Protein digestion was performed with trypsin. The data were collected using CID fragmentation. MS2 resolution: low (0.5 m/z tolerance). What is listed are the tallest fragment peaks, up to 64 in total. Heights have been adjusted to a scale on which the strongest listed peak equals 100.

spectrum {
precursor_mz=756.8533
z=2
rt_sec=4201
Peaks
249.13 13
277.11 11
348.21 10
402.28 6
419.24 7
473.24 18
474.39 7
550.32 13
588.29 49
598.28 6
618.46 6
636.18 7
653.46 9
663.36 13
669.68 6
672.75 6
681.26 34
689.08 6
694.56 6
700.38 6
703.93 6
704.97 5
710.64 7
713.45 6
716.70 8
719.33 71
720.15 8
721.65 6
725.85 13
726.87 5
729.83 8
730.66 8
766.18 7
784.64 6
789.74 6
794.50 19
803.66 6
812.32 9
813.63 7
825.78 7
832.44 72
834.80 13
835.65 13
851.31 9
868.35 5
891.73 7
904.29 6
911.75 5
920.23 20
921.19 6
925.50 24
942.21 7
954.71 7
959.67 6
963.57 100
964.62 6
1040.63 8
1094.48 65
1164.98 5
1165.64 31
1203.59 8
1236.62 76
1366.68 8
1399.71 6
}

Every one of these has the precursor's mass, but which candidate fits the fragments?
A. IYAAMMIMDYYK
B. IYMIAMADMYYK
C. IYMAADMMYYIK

A

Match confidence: 99%
Annotation: a2 249.13 | b2 277.11 | b3 348.21 | b4-NH3 402.28 | b4 419.24 | y3 473.24 | y3 isotope 474.39 | b5 550.32 | y4 588.29 | b6-H2O 663.36 | b6 681.26 | y11++ 700.38 | y5 719.33 | y5 isotope 720.15 | b7 794.50 | y6 832.44 | b8 925.50 | y7 963.57 | y7 isotope 964.62 | b9 1040.63 | y8 1094.48 | y9 1165.64 | b10 1203.59 | y10 1236.62 | b11 1366.68 | y11 1399.71